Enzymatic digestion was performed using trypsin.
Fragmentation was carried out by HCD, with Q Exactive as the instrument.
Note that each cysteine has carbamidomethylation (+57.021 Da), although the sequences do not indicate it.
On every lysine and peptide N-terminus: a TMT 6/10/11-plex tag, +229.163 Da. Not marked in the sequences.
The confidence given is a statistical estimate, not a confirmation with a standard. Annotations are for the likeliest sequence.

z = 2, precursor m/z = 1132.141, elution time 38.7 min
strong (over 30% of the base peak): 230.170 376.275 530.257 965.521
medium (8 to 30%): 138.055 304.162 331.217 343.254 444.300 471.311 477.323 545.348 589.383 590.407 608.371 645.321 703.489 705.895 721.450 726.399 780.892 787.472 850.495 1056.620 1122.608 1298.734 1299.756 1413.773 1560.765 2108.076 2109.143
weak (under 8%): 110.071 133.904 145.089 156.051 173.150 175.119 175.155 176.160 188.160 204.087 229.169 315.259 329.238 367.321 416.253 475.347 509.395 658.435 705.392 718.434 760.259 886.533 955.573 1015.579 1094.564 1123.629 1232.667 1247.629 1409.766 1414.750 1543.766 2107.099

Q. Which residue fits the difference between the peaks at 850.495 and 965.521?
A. The distance between the peaks is 115.026, which fits the residue mass of asparagine (N) with deamidation, 115.027.

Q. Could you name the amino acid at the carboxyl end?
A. Lysine, symbol K.

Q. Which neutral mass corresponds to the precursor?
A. The neutral mass is 2262.267 Da, from (m/z − 1.00728) × 2.

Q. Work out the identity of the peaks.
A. y1 376.275, y2 477.323, y3 590.407, y4 703.489, y6 955.573, y7 1056.620, y10 1413.773, b1 343.254, b2 471.311, b3 608.371, b4 721.450, b5 850.495, b6 965.521, b7 1094.564, b11 1560.765, b11++ 780.892, b11-NH3 1543.766, a1 315.259, parent-NH3++ 1123.629, H immonium 110.071, tag ion 230.170

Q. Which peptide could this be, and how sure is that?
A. LQHLEN[+0.9840]ELTHDIITK
How sure: 99%